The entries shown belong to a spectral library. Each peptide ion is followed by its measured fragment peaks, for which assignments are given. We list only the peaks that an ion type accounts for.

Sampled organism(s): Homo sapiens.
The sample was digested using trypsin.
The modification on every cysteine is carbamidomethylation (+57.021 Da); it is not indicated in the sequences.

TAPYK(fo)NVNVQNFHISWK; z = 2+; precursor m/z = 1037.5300
120.081 (38%) immonium F
129.103 (25%) y1-18
130.087 (12%) y1-17
136.076 (19%) immonium Y
145.098 (21%) a2
147.114 (29%) y1
155.083 (11%) b2-18
159.093 (13%) immonium W
233.130 (21%) internal PY-28
261.125 (18%) internal PY
270.146 (10%) b3
333.194 (12%) y2
420.224 (40%) y3
533.312 (14%) y4
630.330 (23%) internal PYK(fo)NV
670.369 (25%) y5
744.371 (18%) internal PYK(fo)NVN
817.439 (16%) y6
931.477 (32%) y7
1042.516 (15%) y8-17
1059.547 (46%) y8
1158.620 (24%) y9
1255.646 (15%) y10-17
1272.640 (63%) y10
1353.681 (11%) y11-18
1371.734 (33%) y11
1485.760 (38%) y12
1641.870 (37%) y13
1804.933 (12%) y14
1883.962 (36%) y15-18
1901.974 (100%) y15
Reliability: fairly confident, 90%